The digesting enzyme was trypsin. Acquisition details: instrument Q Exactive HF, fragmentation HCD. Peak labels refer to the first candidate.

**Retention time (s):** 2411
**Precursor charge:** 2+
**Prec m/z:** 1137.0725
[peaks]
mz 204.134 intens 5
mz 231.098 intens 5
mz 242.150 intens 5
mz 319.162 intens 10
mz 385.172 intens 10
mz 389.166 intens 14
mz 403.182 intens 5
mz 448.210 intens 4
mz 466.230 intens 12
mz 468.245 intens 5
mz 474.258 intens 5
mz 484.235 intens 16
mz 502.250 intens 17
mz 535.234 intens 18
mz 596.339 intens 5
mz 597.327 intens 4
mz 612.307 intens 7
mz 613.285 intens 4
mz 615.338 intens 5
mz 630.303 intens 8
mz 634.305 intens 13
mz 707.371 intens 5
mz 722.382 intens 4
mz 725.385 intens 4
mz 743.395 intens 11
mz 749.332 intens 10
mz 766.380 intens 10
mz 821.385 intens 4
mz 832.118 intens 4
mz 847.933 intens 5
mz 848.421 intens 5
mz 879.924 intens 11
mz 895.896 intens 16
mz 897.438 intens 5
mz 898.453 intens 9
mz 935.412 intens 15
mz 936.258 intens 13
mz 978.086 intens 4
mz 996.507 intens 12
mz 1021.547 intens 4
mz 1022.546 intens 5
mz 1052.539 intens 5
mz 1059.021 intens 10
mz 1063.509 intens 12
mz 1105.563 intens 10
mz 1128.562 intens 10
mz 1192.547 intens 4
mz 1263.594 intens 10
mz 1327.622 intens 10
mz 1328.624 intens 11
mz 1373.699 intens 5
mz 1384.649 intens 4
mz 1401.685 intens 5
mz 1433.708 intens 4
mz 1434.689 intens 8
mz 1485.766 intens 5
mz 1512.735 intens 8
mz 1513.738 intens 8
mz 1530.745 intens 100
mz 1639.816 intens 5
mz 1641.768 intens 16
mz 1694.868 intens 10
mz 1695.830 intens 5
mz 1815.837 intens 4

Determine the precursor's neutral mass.
2272.130 Da, where the mass equals 2 times (m/z − 1.00728).

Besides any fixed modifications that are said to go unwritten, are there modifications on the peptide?
No reportable modification.

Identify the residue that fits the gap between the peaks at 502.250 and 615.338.
The step is 113.088; leucine or isoleucine (L/I) has residue mass 113.084 and matches it.

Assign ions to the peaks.
204.134: y2, 319.162: y3, 448.210: y4, 535.234: y5, 634.305: y6, 749.332: y7, 935.412: y8, 1063.509: y9, 1192.547: y10, 1263.594: y11, 1433.708: y13, 1530.745: y14, 502.250: b5, 615.338: b6, 743.395: b7, 1639.816: b15, 1512.735: y14-H2O, 1513.738: y14-NH3, 1641.768: y15-NH3, 821.385: y15-NH3++, 484.235: b5-H2O, 597.327: b6-H2O, 725.385: b7-H2O, 474.258: a5, 1128.562: precursor-NH3++, 231.098: internal TE, 242.150: internal LQ, 389.166: internal GTTE, 468.245: internal ELQP, 596.339: internal PGLAEK

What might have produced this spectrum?
1. IGTTELQPGLAEKWDVSEDGK, probability 0.99

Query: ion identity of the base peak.
You are looking at y14 at m/z 1530.745, which corresponds to the last 14 residues (PGLAEKWDVSEDGK), charge 1+.

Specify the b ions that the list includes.
b5, b6, b7 and b15.

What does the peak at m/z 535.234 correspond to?
m/z 535.234 is identified as y5, representing the last 5 residues (SEDGK), charge 1+.

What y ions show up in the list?
y2, y3, y4, y5, y6, y7, y8, y9, y10, y11, y13 and y14.